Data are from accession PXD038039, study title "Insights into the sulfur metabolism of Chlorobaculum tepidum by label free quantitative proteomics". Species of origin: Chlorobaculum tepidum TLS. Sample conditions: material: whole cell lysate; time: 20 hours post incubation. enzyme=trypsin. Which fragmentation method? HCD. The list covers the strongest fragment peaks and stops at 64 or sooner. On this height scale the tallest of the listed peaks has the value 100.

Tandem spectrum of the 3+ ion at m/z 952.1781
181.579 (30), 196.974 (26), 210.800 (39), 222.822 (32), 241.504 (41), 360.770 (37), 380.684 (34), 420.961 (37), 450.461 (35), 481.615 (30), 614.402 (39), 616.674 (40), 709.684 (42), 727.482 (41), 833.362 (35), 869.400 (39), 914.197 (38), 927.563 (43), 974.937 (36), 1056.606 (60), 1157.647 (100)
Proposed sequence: QIEVNIPLVSAAM[+15.9949]DTVTEAELAIALAR
Confidence: 60%
Observed mass: 2853.512 Da
Matched peaks:
181.579 30 unknown
196.974 26 unknown
210.800 39 unknown
222.822 32 unknown
241.504 41 unknown
360.770 37 unknown
380.684 34 unknown
420.961 37 unknown
450.461 35 unknown
481.615 30 unknown
614.402 39 y6
616.674 40 unknown
709.684 42 unknown
727.482 41 y7
833.362 35 unknown
869.400 39 unknown
914.197 38 unknown
927.563 43 y9
974.937 36 unknown
1056.606 60 y10
1157.647 100 y11